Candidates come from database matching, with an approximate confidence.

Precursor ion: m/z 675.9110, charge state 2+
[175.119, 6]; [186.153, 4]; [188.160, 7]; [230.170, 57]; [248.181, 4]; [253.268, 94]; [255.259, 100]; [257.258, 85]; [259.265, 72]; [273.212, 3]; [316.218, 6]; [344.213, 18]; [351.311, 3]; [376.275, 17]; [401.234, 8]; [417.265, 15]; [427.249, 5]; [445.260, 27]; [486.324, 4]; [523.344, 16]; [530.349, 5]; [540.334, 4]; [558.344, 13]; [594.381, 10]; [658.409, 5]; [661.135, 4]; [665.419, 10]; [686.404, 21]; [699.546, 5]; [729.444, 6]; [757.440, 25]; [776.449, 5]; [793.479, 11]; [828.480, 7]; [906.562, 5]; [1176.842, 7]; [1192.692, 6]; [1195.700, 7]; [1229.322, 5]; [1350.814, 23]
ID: (+229.16)-NTIQAAFK(+229.16), probability 0.99
PTMs: a TMT 6/10/11-plex tag on the N-terminus and a TMT 6/10/11-plex tag on K8
Molecular formula: C56[13C]8H105N13[15N]2O16
Mass error: +0.1 ppm
Explained intensity: 42%
Bonds covered: 7 of 7
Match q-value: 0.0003
Order not fixed by the main ion series: none
Ion assignments: 230.170 (tag ion), 316.218 (a1+), 344.213 (b1+), 376.275 (y1+), 417.265 (a2+), 427.249 (b2-H2O+), 445.260 (b2+), 523.344 (y2+), 530.349 (a3+), 540.334 (b3-H2O+), 558.344 (b3+), 594.381 (y3+), 658.409 (a4+), 665.419 (y4+), 686.404 (b4+), 729.444 (a5+), 757.440 (b5+), 776.449 (y5-NH3+), 793.479 (y5+), 828.480 (b6+), 906.562 (y6+), 1350.814 (precursor+)

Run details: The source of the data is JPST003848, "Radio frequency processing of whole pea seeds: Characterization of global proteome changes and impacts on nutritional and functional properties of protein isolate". Biological source: Lathyrus oleraceus subsp. oleraceus. Sample conditions: material: seed protein isolate. For digestion, trypsin was used. Instrument: Q Exactive.